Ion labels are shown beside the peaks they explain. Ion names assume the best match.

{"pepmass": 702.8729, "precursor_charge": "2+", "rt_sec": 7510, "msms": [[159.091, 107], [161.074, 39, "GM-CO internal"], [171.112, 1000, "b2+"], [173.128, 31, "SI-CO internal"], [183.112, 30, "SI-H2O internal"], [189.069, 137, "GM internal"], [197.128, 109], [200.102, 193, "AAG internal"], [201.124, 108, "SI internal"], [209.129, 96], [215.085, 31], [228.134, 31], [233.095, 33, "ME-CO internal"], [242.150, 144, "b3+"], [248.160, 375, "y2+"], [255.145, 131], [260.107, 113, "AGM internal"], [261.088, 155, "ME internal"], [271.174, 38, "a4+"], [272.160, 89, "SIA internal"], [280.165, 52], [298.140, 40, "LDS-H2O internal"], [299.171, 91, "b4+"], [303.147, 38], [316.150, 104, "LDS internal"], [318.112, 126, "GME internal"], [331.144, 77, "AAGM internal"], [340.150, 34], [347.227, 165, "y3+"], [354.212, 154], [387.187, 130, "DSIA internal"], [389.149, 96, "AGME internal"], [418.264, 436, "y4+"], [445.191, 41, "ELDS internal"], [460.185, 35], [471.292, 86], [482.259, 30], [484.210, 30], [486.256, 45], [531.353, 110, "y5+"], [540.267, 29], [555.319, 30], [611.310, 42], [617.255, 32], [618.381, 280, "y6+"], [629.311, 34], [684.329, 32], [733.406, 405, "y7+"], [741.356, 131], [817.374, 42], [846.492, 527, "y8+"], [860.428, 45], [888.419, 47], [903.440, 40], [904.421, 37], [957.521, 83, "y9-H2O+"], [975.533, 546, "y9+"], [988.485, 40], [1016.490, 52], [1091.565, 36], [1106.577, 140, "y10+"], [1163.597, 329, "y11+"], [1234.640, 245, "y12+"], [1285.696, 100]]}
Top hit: VAAGMELDSIAVTK
Estimated confidence: 99%
Modifications: none; Calculated mass: 1403.7330 Da; Precursor mass error: -1.3 ppm; Cleavages seen: 11 of 13; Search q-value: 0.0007; Termini: one end was not made by the enzyme

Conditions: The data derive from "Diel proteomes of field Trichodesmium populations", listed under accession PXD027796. Hand-picked colonies rinsed in filtered seawater, collected on 0.2 µm filters and flash frozen; SDS protein extraction, tube-gel trypsin digestion; 4 h C18 nanoLC gradient on a Q Exactive HF, MS1 m/z 380-1280, data-dependent acquisition. Experimental condition: organism: Trichodesmium; material: colonies of mixed morphology; setting: open ocean surface, subtropical Atlantic; extract: SDS protein extract, tryptic digest. The protein sample was treated with trypsin for digestion. Note that the instrument was Q Exactive HF.